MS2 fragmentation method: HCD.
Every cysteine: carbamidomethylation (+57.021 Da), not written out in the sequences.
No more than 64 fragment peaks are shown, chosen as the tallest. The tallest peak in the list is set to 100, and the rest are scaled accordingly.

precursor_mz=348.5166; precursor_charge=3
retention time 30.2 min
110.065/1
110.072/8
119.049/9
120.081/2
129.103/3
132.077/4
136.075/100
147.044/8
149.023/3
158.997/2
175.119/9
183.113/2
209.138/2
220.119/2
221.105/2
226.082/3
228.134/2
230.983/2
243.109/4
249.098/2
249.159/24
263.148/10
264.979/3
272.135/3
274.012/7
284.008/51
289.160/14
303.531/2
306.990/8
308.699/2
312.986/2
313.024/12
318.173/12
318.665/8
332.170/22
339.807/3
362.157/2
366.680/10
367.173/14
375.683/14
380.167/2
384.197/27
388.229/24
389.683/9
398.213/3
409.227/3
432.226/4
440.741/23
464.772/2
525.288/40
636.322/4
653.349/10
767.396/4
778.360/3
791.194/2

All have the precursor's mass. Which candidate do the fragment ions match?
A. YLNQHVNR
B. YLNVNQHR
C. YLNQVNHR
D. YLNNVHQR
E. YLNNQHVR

Answer: A

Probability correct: 0.99
Ions assigned:
Imm-H 110.072
Imm-Y 136.075
y_1 175.119
internal-LN 228.134
internal-NQ 243.109
a_2 249.159
y_4 2+ 263.148
y_2-NH3 272.135
y_2 289.160
y_5-NH3 2+ 318.665
y_6-NH3 2+ 375.683
internal-NQH 380.167
y_6 2+ 384.197
y_3 388.229
y_7-NH3 2+ 432.226
y_7 2+ 440.741
y_4 525.288
y_5-NH3 636.322
y_5 653.349
y_6 767.396